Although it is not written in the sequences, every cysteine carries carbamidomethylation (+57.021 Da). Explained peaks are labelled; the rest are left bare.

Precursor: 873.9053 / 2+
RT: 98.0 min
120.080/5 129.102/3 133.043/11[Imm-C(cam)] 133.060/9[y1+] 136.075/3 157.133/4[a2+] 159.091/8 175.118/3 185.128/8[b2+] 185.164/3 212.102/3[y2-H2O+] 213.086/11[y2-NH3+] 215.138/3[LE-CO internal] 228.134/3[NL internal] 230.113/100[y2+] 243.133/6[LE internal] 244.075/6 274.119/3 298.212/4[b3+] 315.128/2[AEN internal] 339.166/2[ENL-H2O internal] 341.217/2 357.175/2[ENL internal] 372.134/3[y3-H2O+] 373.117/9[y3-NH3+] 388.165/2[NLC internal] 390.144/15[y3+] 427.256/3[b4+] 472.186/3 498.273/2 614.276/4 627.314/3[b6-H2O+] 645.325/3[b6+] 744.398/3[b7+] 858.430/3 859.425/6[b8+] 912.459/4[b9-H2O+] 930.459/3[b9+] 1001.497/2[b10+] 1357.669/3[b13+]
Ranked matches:
1) ALLESMVDAAENLCPN	firm
PTMs: only the fixed ones | Calculated mass: 1745.7964 Da | Precursor error: -0.2 ppm | Taxon: Homo sapiens | Measured neutral mass: 1745.796 Da | Order not fixed by the main ion series: A1-L2, S5-M6, E11-L13

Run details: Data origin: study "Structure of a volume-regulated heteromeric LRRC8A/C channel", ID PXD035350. Species listed for the study: Homo sapiens and Mus musculus. The protease used was trypsin. Recorded on Orbitrap Exploris 480.